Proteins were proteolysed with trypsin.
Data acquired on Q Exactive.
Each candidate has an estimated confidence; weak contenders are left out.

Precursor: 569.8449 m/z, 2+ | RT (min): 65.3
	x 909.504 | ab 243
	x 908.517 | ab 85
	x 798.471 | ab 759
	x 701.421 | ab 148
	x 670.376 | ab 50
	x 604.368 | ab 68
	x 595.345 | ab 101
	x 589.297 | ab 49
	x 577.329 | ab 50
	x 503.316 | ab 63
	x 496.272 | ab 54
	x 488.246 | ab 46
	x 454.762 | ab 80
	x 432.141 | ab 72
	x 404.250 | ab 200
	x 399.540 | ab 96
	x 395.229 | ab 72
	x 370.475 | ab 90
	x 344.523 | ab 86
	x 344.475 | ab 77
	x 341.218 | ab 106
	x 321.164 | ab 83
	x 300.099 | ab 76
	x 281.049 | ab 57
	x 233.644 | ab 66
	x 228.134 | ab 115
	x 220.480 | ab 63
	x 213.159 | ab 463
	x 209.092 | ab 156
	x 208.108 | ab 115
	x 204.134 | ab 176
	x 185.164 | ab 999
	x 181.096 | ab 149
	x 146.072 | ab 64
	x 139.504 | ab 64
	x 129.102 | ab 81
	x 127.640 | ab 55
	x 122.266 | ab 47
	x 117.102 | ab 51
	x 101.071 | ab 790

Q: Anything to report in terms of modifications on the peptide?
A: Nope.

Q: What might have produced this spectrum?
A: IVQPPTVTVGK (confidence 0.99)

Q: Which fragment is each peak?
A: 101.07 immonium Q; 129.10 y1-H2O; 185.16 a2; 204.13 y2; 213.16 b2; 228.13 int(VQ); 341.22 b3; 395.23 int(PPTV); 404.25 y4; 454.76 y9-H2O++; 503.32 y5; 595.35 int(PPTVTV); 604.37 y6; 701.42 y7; 798.47 y8; 908.52 y9-H2O; 909.50 y9-NH3

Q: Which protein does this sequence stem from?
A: 1-acyl-sn-glycerol-3-phosphate acyltransferase (plsC, P26647, Escherichia coli), residues 85 to 95.

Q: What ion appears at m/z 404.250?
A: m/z 404.250 is assigned as y4, that is, the last 4 residues (TVGK), charge 1+.

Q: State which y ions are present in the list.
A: y2, y4, y5, y6, y7 and y8.